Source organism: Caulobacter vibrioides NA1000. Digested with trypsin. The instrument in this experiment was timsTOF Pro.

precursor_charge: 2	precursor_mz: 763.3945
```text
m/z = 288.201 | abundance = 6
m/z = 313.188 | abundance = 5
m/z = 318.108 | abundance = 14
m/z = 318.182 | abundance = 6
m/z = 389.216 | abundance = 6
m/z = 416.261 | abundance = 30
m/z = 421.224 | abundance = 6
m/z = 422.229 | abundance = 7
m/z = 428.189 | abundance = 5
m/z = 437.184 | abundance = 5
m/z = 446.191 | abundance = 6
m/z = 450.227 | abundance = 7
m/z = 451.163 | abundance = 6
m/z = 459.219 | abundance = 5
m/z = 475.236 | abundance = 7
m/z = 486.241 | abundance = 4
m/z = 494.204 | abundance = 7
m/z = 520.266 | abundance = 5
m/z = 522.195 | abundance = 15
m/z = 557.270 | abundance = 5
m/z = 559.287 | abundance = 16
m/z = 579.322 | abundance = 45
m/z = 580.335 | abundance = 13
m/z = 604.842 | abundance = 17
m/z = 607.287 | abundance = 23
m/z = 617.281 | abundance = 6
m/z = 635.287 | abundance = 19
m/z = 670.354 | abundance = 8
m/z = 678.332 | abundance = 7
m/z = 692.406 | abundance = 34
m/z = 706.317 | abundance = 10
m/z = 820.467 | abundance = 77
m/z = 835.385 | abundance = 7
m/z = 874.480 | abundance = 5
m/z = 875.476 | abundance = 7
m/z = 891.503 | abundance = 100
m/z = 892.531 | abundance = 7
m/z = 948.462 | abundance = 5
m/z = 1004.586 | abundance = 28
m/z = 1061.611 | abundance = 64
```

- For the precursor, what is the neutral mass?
  1524.774 Da, from (m/z − 1.00728) × 2.

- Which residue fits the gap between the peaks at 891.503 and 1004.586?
  The observed gap, 113.083, agrees with the residue mass of leucine or isoleucine (L/I), 113.084.

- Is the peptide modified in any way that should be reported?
  No, none to report.

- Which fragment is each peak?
  y2 (288.201) | y3 (416.261) | y4 (579.322) | y5 (692.406) | y6 (820.467) | y7 (891.503) | y8 (1004.586) | y9 (1061.611) | y10++ (604.842) | y11++ (670.354) | b3 (318.108) | b5 (522.195) | b6 (635.287) | b7 (706.317) | y7-NH3 (874.480) | b6-H2O (617.281) | a5 (494.204) | a6 (607.287) | internal LAQ (313.188) | internal FGL (318.182) | internal FGLA (389.216) | internal DMFG (451.163)

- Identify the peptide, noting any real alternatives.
  ADMFGLAQLYQIR
Estimated probability: 0.99
Lower-ranked matches: none

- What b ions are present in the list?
  b3, b5, b6 and b7.

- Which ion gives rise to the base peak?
  m/z 891.503, ion y7, the last 7 residues (AQLYQIR), charge 1+.

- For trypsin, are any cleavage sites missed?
  No missed sites.

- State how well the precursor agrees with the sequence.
  The calculated m/z equals 763.3952; accordingly, the error equals -0.9 ppm.